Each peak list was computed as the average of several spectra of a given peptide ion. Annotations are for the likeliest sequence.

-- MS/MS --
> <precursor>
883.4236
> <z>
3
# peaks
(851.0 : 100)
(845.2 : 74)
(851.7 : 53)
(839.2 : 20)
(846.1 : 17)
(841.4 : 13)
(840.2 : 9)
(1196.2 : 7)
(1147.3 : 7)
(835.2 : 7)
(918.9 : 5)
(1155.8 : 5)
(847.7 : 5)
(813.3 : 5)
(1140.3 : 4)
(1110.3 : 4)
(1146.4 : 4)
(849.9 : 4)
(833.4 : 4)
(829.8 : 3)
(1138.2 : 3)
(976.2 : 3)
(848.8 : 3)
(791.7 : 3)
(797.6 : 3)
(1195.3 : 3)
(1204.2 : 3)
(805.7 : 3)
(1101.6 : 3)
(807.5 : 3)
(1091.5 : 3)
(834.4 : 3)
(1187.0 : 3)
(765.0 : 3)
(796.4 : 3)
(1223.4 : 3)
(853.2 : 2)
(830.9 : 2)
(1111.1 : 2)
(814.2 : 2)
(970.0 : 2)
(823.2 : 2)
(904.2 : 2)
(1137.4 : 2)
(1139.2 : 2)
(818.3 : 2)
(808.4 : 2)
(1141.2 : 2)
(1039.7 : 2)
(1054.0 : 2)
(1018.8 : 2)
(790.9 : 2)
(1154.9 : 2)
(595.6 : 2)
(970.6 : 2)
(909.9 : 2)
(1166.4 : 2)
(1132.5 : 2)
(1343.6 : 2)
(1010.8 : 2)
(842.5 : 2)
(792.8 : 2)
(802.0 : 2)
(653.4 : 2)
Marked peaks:
1204.2	y21++
847.7	y16-H3PO4++
1110.3	b20-H3PO4++
851.0	prec-H3PO4+++
Likeliest peptide: IKQNEEDISGNDEHLLNSS[Phospho]IKGK
Confidence in the match: about even
Not ruled out: IKQNEEDISGNDEHLLNS[Phospho]SIKGK - about even; IKQNEEDIS[Phospho]GNDEHLLNSSIKGK - less likely
The peaks do not settle the modification site.

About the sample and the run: Species sampled: Plasmodium falciparum. Fragmentation by CID. MS2 resolution: low (0.5 m/z tolerance).